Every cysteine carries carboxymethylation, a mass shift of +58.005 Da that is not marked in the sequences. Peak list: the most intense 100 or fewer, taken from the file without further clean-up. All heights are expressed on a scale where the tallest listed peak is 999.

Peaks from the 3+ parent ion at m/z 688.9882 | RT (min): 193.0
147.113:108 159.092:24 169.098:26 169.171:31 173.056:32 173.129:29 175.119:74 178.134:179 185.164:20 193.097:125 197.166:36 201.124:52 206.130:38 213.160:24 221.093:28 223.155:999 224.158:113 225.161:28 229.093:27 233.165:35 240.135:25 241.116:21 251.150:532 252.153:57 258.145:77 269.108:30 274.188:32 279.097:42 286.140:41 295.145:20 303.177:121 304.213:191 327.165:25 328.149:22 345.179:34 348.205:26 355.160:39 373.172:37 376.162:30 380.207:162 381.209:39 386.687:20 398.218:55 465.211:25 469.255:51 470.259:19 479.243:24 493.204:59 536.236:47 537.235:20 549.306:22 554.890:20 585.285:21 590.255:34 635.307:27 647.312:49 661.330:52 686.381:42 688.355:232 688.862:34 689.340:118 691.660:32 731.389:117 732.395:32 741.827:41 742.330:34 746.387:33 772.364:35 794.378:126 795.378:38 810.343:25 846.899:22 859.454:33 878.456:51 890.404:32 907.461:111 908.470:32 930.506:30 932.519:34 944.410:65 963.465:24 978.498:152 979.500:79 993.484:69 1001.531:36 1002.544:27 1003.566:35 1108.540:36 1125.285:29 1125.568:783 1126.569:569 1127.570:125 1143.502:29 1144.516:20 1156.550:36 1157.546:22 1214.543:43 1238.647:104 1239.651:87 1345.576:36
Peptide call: N[+0.9840]GLSPLHMAAQGDHVECVK (prob. 0.90)
Calculated monoisotopic mass: 2063.9405 Da
Precursor error: +1.1 ppm
Matched intensity: 12%
Backbone bonds with an ion: 13 of 18
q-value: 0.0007
Order not shown by the fragments: N1-G2, P5-L6, G12-D13, E16-V18
Fragment assignments: 147.11 [y(1)], 258.15 [a(3)], 993.48 [b(10)], 944.41 [y(8)], 536.24 [y(4)], 1214.54 [y(11)], 286.14 [b(3)], 741.83 [y(13)^2], 355.16 [b(4)-H2O], 373.17 [b(4)], 1345.58 [y(12)], 772.36 [y(6)], 742.33 [y(13)^2+i], 345.18 [a(4)], 890.40 [y(16)^2], 173.06 [b(2)], 269.11 [b(3)-NH3], 1143.50 [y(10)], 635.31 [y(5)], 846.90 [y(15)^2], 537.24 [y(4)+i], 386.69 [y(6)^2]

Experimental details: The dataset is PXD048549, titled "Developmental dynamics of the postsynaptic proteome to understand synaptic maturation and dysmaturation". Species listed for the study: Callithrix jacchus and Mus musculus. Postsynaptic density purified by differential and sucrose gradient centrifugation; reduction, carboxymethylation, desalting, trypsin digestion; nano-LC C18 250 min gradient on Q Exactive HF-X, positive mode, top-10 data-dependent acquisition, label-free quantification. Sample details: health: normal; time: adult; extract: postsynaptic density fraction. The sample was digested using trypsin. Fragmentation: HCD; instrument: Q Exactive HF-X.